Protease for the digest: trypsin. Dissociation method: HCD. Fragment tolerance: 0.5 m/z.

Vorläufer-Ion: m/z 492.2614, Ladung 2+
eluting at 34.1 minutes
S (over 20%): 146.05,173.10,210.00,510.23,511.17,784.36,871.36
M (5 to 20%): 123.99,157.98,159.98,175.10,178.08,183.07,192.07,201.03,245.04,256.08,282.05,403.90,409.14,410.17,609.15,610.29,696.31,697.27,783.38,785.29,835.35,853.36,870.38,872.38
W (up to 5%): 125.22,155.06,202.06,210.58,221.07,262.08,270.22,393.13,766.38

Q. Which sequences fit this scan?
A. LSSSVTFSR - 99%

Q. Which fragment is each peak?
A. 175.10 y1, 262.08 y2, 409.14 y3, 510.23 y4, 256.08 y4 2+, 696.31 y6, 783.38 y7, 870.38 y8, 201.03 b2, 157.98 y1-NH3, 245.04 y2-NH3, 766.38 y7-NH3, 853.36 y8-NH3, 183.07 b2-H2O, 270.22 b3-H2O, 173.10 a2

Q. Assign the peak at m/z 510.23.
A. Ion y4 is the peak at m/z 510.23: the last 4 residues (TFSR), charge 1+.

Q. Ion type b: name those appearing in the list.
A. b2.